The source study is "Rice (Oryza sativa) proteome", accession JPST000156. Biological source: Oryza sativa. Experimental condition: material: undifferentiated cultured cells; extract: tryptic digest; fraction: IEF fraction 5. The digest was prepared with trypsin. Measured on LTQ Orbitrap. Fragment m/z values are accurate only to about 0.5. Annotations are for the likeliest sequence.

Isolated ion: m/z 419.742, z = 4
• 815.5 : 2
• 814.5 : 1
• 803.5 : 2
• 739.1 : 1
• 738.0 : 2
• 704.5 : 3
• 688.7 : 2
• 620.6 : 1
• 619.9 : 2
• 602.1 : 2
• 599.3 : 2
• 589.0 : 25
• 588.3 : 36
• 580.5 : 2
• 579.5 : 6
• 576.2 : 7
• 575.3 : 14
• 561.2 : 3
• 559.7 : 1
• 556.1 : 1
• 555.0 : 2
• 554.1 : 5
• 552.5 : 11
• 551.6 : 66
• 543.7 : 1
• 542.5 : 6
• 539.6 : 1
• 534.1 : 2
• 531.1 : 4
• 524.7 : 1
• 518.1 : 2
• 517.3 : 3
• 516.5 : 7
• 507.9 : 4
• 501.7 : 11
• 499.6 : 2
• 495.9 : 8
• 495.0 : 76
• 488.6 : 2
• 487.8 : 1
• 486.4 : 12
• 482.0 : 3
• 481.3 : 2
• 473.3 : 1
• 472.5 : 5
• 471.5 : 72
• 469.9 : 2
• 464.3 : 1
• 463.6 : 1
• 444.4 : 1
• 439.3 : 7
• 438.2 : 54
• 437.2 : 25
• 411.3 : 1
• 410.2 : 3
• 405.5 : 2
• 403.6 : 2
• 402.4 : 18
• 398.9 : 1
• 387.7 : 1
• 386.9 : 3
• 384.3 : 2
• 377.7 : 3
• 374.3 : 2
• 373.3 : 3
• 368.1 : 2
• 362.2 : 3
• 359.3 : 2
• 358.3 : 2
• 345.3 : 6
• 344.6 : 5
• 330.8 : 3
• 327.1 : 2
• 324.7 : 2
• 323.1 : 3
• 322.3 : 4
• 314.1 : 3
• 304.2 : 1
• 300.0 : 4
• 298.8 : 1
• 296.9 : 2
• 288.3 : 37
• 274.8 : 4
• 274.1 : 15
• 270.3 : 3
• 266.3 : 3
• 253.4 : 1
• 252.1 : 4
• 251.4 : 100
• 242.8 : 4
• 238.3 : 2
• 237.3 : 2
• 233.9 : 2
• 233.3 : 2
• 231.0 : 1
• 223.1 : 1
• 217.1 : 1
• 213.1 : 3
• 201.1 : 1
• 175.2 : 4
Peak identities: y1 +R 175.2, y4++ +GLR 251.4, y9++ 495.0, y10++ +I 551.6, y11++ +H 619.9, b4 438.2, b5 +H 575.3, b5++ 288.3, b7 +ID 803.5, b7++ 402.4, b11++ 588.3, y8++ or y12+++ 437.2, b4 isotope 439.3
First choice: RLPAHIDTGVDGLRR
Chance of being right: 0.99
Also possible: none
PTMs: none | Chemical formula: C71H122N26O21 | Theoretical neutral mass: 1674.9278 Da | Organism: Oryza sativa | Measured neutral mass: 1674.939 Da | Order not shown by the fragments: R1-A4, T8-D11, G12-R14